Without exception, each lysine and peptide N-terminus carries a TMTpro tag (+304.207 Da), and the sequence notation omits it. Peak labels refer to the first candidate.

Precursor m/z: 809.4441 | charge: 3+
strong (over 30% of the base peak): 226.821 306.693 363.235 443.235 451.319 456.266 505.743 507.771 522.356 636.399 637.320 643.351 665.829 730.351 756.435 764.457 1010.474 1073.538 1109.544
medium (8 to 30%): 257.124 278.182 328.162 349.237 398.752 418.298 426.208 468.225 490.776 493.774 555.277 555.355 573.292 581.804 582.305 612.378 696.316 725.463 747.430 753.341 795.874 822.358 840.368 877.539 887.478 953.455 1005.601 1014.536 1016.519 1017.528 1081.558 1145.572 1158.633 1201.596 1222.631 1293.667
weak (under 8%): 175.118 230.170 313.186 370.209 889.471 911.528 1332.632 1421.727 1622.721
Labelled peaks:
313.186 → internal LAQ
328.162 → internal AQQ
370.209 → internal QQL
451.319 → y1
522.356 → y2
636.399 → y3
696.316 → b3
747.430 → y4-NH3
753.341 → b4
764.457 → y4
822.358 → b5-H2O
840.368 → b5
877.539 → y5
953.455 → b6
1005.601 → y6
1010.474 → b7
1109.544 → b8
1158.633 → b9-CH4SO
1222.631 → b9
1293.667 → b10
1421.727 → b11
First choice: EM(+15.99)N(+0.98)GSLGVLAQQLQNAK
Match probability: 0.98
Error: -1.1 ppm | Backbone bonds with an ion: 14 of 16 | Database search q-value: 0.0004 | Precursor neutral mass: 2425.310 Da

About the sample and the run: Protein digestion was performed with trypsin. MS/MS acquired on Orbitrap Fusion Lumos.